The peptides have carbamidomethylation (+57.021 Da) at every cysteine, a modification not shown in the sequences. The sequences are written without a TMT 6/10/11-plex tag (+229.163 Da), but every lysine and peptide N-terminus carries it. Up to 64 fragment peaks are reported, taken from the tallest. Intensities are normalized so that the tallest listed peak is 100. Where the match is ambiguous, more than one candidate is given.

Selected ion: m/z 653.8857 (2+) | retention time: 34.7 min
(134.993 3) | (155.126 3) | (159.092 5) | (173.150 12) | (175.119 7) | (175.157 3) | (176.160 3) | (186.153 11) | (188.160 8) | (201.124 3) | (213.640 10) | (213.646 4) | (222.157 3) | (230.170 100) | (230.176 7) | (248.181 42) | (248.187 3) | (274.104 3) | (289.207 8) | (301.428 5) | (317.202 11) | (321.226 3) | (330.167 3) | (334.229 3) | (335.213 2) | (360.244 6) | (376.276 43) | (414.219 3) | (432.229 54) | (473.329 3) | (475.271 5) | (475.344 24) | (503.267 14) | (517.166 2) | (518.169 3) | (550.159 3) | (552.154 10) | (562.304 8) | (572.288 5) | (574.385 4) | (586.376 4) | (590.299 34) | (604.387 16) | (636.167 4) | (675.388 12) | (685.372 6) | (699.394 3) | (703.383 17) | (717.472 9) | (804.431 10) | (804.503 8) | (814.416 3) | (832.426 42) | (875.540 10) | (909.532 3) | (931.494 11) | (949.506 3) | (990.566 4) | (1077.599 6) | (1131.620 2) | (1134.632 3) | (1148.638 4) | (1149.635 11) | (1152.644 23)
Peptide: SDASLEVK, near certain
PTMs: only the fixed ones
Precursor error: +1.7 ppm
Matched intensity: 67%
Protein: MAP7 domain-containing protein 2 (Map7d2, A2AG50)
Taxon: Mus musculus
Order not shown by the fragments: none
Explained peaks: internal-SL at 201.124 | whole tag at 230.170 | internal-DAS at 274.104 | a1 at 289.207 | b1 at 317.202 | internal-SLE at 330.167 | y1 at 376.276 | b2-H2O at 414.219 | b2 at 432.229 | a3 at 475.271 | y2 at 475.344 | b3 at 503.267 | a4 at 562.304 | b4-H2O at 572.288 | y3-H2O at 586.376 | b4 at 590.299 | y3 at 604.387 | a5 at 675.388 | b5-H2O at 685.372 | b5 at 703.383 | y4 at 717.472 | a6 at 804.431 | y5 at 804.503 | b6-H2O at 814.416 | b6 at 832.426 | y6 at 875.540 | b7 at 931.494 | y7 at 990.566

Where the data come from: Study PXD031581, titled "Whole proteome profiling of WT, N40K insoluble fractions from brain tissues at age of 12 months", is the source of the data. The biological source of the sample is Mus musculus. Conditions of this sample: run type: fraction series; material: hippocampus; time: 12 months of age; extract: RIPA-insoluble fraction (8 M urea, 2% SDS); tmt mix: wild type and N40K transgenic; fraction: 32. Protease: trypsin. Fragment spectra were generated by HCD and measured on Q Exactive HF.